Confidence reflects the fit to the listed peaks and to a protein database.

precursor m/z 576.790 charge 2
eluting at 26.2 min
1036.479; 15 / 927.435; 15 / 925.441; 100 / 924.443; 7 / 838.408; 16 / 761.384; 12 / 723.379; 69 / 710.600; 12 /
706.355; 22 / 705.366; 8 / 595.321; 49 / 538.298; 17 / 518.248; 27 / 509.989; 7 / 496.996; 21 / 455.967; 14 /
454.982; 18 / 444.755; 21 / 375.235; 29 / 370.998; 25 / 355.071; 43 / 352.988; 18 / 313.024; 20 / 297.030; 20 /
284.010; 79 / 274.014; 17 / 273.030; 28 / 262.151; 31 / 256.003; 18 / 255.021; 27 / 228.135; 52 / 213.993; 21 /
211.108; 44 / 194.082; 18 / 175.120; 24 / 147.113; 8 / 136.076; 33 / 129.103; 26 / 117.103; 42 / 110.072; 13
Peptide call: VQSDQGYISR
Estimated confidence: 99%
Could also be: none found
Monoisotopic mass: 1151.5571 Da | Species: Homo sapiens | Precursor neutral mass: 1151.565 Da | Residues whose order the peaks leave open: V1-Q2
Ions assigned:
y8	925.441
y6	723.379
b2	228.135
y5	595.321
b2-NH3	211.108
Imm-Y	136.076
y2	262.151
y3	375.235
y9-H2O++	518.248
y1	175.120
y6-NH3	706.355
y4	538.298
y7	838.408
y9-NH3	1036.479
y6-H2O	705.366

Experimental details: The sample was sourced from Homo sapiens. The method of fragmentation was HCD.